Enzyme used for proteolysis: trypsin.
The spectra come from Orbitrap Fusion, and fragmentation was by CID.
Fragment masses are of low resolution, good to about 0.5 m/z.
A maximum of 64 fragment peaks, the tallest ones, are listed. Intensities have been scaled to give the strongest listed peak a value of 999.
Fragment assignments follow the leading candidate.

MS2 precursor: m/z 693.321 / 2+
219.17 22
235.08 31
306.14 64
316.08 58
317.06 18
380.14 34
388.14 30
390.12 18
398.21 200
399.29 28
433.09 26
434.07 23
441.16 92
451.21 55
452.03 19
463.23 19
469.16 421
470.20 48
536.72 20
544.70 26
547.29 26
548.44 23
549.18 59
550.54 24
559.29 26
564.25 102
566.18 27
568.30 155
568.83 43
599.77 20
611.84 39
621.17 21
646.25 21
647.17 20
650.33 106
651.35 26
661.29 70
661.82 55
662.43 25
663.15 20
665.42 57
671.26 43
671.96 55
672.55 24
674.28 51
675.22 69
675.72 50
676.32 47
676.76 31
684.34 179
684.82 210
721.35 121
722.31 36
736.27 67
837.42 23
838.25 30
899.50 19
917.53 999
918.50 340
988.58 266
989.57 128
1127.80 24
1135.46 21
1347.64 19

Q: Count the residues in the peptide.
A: Number of residues: 12.

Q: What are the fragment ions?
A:
650.33,y5
721.35,y6 +A
917.53,y8 +PV
988.58,y9 +A
1135.46,y10 +M[Oxidation]
568.30,y10^2+
611.84,y11^2+ +S
398.21,b3 +YSM[Oxidation]
469.16,b4 +A
566.18,b5 +P
665.42,b6 +V
736.27,b7 +A
837.42,b8 +T
899.50,y8-H2O
380.14,b3-H2O
451.21,b4-H2O
441.16,a4
684.34,precursor-H2O^2+
399.29,b3 M+1
452.03,b4-H2O M+1
470.20,b4 M+1
651.35,y5 M+1
722.31,y6 M+1
918.50,y8 M+1
989.57,y9 M+1

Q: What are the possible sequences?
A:
1. YSM[Oxidation]APVATC[Carbamidomethyl]LEK, probability 99%

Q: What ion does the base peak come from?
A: The peak at m/z 917.53 is y8: the last 8 residues (PVATCLEK), charge 1+.

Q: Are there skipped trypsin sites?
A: No missed sites.

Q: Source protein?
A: Phosphoglycerate kinase (AB1Y20_015805, A0AB34K1V0), residues 78 to 89.

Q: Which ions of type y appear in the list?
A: y5, y6, y8, y9, y10 and y11.